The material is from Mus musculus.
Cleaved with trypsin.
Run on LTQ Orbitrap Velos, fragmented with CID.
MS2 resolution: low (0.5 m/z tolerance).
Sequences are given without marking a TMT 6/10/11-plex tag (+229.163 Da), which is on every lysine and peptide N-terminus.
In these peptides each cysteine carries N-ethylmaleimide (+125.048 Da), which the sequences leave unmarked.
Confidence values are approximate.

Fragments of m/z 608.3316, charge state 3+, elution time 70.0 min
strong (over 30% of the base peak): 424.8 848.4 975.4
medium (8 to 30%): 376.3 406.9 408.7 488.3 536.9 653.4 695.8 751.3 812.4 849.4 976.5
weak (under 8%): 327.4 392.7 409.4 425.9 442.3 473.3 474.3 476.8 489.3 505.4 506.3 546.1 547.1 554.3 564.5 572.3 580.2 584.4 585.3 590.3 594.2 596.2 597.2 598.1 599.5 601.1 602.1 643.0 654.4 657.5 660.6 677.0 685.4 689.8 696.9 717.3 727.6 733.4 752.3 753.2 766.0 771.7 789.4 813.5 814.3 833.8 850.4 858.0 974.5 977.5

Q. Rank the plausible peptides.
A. LLQCYPPPDPAVR - secure

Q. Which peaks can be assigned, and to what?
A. y7 2+ at 376.3, b4 2+ at 406.9, y8 2+ at 424.8, y4 at 442.3, b5 2+ at 488.3, y9 2+ at 506.3, b6 2+ at 536.9, b3 at 584.4, b3 isotope at 585.3, y7-H2O at 733.4, y7 at 751.3, y7 isotope at 752.3, b4 at 812.4, b4 isotope at 813.5, y8 at 848.4, y8 isotope at 849.4, b5 at 975.4, b5 isotope at 976.5

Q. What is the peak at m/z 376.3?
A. That peak, m/z 376.3, is y7 2+: the last 7 residues (PPDPAVR), charge 2+.

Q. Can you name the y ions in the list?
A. y4, y7, y8 and y9.

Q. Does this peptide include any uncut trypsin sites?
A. Zero.